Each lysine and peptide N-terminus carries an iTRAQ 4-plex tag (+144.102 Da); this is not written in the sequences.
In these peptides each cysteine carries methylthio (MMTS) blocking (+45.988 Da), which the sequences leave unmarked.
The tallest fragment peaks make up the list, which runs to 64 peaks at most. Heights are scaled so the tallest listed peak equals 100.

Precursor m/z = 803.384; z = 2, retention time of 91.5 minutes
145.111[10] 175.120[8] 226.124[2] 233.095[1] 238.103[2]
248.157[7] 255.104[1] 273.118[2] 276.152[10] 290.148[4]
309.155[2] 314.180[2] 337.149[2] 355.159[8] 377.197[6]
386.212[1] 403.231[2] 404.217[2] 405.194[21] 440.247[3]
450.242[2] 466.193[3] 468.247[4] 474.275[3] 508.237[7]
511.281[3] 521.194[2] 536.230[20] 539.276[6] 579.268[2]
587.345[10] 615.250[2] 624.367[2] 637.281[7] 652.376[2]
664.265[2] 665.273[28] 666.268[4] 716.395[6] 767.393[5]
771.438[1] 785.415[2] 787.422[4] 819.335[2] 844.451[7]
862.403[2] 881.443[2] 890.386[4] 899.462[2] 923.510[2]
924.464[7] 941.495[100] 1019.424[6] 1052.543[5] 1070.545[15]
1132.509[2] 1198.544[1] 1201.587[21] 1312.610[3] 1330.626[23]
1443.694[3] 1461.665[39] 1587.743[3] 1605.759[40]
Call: MEMEPGAELALDR
How sure: 0.99
Alternatives: nothing close
Modified residues: only the fixed ones | Elemental formula: C64[13C]3H112N17[15N]O23S2 | Backbone bonds with an ion: 12 of 12 | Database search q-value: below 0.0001
Identified fragments:
y1 175.120
a1 248.157
y2-NH3 273.118
b1 276.152
y2 290.148
internal EPGA 355.159
a2 377.197
y3 403.231
b2 405.194
internal PGAEL 468.247
y4 474.275
a3 508.237
b3 536.230
y5 587.345
a4 637.281
b4 665.273
y6 716.395
y7 787.422
b6 819.335
y8 844.451
b7 890.386
y9-H2O 923.510
y9-NH3 924.464
y9 941.495
b8 1019.424
y10-H2O 1052.543
y10 1070.545
b9 1132.509
y11 1201.587
y12-H2O 1312.610
y12 1330.626

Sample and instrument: Sample species: Acidithiobacillus ferrooxidans ATCC 53993. Recorded for this sample: strain: ATCC 53993; material: cells; itraq mix: control (114), adapted to 100 mM CdSO4 (115), 60 min shock in 75 mM CdSO4 (116). Proteins were proteolysed with trypsin. Spectrometer: TripleTOF 5600.